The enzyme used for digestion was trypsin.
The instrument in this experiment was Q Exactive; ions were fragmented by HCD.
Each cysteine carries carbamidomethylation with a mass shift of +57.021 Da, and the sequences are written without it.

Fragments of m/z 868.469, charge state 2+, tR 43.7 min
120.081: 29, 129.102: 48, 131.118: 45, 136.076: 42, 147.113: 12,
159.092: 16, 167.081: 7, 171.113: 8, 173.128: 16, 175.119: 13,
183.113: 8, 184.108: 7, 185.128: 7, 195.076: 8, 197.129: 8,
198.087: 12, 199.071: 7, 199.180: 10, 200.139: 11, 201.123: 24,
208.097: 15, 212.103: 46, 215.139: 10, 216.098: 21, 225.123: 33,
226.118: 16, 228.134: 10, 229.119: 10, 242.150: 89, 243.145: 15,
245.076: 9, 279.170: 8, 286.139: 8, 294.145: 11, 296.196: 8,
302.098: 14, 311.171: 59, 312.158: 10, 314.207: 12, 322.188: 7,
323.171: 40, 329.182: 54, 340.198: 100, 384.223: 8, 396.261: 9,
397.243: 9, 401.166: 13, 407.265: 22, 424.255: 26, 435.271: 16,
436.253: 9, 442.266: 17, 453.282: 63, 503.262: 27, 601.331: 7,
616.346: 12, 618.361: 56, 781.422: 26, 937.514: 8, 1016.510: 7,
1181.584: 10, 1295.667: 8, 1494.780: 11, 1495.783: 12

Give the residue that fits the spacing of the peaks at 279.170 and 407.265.
Gap 128.095: lysine (K), residue mass 128.095.

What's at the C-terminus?
Phenylalanine, symbol F.

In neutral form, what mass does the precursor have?
1734.923 Da, i.e. (m/z − 1.00728) × 2.

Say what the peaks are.
y2 +LF at 279.170; y3 +K at 407.265; y5 +PN at 618.361; y6 +Y at 781.422; y8 +GV at 937.514; y10 +DE at 1181.584; y13 +SLI at 1494.780; b2 +IQ at 242.150; b3 +S at 329.182; b4 +L at 442.266; y5-17 at 601.331; b2-17 at 225.123; b3-18 at 311.171; b3-17 at 312.158; b4-18 at 424.255; EGV internal at 286.139; SLI-18 internal at 296.196; DEG internal at 302.098; SLI internal at 314.207; PNK internal at 340.198; DEGV internal at 401.166; PNKL internal at 453.282; YPNK internal at 503.262; imm. F at 120.081; imm. Y at 136.076; y13+i at 1495.783

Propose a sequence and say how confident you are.
IQSLIDEGVYPNKLF (prob. 0.99)

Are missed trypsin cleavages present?
1 missed, following K13.

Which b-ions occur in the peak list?
b2, b3 and b4.